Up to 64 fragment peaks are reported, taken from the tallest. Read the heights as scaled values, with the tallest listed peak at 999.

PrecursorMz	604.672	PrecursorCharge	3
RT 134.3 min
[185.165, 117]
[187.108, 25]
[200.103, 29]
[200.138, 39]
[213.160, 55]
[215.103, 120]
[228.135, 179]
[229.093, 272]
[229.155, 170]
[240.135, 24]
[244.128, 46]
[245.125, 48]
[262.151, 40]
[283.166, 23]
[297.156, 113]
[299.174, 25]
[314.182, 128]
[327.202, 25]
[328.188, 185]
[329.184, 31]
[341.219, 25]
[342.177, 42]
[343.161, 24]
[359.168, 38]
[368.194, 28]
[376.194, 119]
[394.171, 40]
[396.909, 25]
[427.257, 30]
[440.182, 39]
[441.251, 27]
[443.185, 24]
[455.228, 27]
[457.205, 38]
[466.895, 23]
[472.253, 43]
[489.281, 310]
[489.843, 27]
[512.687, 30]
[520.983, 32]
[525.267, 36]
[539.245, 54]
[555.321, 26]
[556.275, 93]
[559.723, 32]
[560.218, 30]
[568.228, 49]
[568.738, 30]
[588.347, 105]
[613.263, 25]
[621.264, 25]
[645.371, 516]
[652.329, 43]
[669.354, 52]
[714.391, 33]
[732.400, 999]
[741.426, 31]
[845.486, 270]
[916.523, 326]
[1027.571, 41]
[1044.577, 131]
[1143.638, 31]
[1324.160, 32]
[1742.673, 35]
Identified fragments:
185.165  int(VL-CO)
187.108  int(DV-CO)
200.103  int(QA)
200.138  int(NI-CO)
213.160  int(VL)
215.103  int(DV)
228.135  int(NI)
229.093  b3
244.128  int(SGV)
245.125  y2-NH3
262.151  y2
299.174  int(VQA)
314.182  y6-H2O^2
327.202  int(VLN)
328.188  int(IDV)
329.184  int(ALSG)
341.219  int(LVQ)
342.177  b4
343.161  int(NID)
359.168  y3-NH3
376.194  y3
427.257  int(DVLV)
440.182  b5-NH3
457.205  b5
472.253  y4-NH3
489.281  y4
539.245  b6-NH3
556.275  b6
588.347  y5
645.371  y6
652.329  b7-NH3
669.354  b7
714.391  y7-H2O
732.400  y7
845.486  y8
916.523  y9
1044.577  y10
1143.638  y11
Match: GGNIDVLVQALSGVLNSR 99%
Formula: C77H134N24O26
Calculated mass: 1810.9901 Da
Matched intensity: 82%
Measured neutral mass: 1810.994 Da
Order not fixed by the main ion series: G1-N3, S17-R18

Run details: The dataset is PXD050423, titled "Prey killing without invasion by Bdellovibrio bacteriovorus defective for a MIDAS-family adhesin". Recorded for this sample: organism: Escherichia coli prey with Bdellovibrio bacteriovorus predator; strain: B. bacteriovorus HD100 Δbd0875 on E. coli S17-1; material: empty bdelloplasts enriched by Percoll gradient; genotype: predator deletion of bd0875 (MIDAS adhesin). Digestion enzyme: trypsin. Run on Q Exactive, fragmented with HCD.